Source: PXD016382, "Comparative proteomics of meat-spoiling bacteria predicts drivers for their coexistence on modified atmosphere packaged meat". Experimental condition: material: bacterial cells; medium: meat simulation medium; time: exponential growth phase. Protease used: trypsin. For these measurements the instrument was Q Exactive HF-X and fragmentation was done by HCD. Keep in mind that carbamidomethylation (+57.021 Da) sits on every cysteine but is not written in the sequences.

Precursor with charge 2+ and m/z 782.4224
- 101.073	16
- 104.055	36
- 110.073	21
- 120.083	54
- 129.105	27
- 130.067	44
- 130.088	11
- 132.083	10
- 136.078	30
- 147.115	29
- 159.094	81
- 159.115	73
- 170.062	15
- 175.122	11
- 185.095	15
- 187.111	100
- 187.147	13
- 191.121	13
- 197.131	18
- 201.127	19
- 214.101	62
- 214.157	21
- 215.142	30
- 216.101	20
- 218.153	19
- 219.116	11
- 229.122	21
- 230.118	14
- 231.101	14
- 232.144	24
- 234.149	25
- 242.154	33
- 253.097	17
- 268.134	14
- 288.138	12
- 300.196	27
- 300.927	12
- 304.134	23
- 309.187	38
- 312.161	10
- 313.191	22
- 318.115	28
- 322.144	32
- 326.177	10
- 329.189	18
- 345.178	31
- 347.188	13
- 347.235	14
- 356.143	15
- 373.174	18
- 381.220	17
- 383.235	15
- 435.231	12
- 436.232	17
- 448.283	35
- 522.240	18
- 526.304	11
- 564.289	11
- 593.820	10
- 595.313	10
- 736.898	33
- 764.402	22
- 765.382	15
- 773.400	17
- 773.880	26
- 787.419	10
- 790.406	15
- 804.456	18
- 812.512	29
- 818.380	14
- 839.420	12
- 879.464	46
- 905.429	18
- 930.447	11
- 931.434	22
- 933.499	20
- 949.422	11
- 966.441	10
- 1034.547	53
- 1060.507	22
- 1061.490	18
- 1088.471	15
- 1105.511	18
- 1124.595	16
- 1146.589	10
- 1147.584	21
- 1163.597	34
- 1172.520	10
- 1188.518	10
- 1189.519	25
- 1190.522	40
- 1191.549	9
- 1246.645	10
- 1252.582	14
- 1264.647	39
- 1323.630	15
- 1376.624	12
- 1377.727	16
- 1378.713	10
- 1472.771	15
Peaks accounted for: 147.115 (y1) | 234.149 (y2) | 347.235 (y3) | 448.283 (y4) | 804.456 (y7) | 933.499 (y8) | 1034.547 (y9) | 1163.597 (y10) | 1264.647 (y11) | 1377.727 (y12) | 187.111 (b2) | 300.196 (b3) | 129.105 (y1-H2O) | 130.088 (y1-NH3) | 1246.645 (y11-H2O) | 383.235 (b4-H2O) | 159.115 (a2) | 329.189 (int. NIT)
Sequence: SVLTETEENITLSK - very high, 99%
PTMs: none
Chemical formula: C66H114N16O27
Calculated mass: 1562.8039 Da
Precursor error: +16.8 ppm
Share of listed intensity explained: 25%
Bond coverage: 10 of 13
Taxon: Brochothrix thermosphacta
Observed mass: 1562.830 Da